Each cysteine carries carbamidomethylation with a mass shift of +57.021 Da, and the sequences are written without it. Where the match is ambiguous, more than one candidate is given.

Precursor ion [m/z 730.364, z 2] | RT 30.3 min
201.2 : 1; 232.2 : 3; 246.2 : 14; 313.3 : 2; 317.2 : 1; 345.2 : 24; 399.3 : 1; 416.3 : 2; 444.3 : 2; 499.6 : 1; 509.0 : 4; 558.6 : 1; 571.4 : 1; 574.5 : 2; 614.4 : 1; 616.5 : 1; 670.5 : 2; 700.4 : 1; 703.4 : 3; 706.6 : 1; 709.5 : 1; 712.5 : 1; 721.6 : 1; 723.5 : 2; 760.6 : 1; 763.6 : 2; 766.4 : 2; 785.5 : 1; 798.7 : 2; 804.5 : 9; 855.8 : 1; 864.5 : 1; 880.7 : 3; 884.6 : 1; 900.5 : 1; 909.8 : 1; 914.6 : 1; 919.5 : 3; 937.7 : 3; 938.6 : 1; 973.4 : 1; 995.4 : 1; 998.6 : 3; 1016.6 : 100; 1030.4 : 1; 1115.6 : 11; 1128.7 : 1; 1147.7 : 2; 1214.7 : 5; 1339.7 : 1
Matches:
* MNVVPDTSAVVDGR (confident, 99%)
Modifications: none | Chemical formula: C60H102N18O22S | Bond coverage: 7 of 13
Ions assigned: 232.2 y2, 703.4 y7, 804.5 y8, 919.5 y9, 1016.6 y10, 509.0 y10^2+, 1115.6 y11, 1214.7 y12, 246.2 b2, 345.2 b3, 444.3 b4, 998.6 y10-H2O

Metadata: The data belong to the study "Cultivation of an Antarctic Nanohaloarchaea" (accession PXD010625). Experimental condition: run type: fraction series; organism: Candidatus Nanohaloarchaeum antarcticus with Halorubrum lacusprofundi (enrichment co-culture); material: cells (whole cell protein extract); extract: SDS-PAGE gel slice, in-gel trypsin digest; fraction: gel slice 52-95 kDa. Protease used: trypsin. The instrument in this experiment was Orbitrap Fusion Lumos. Low-resolution MS/MS; allow 0.5 m/z on fragment masses.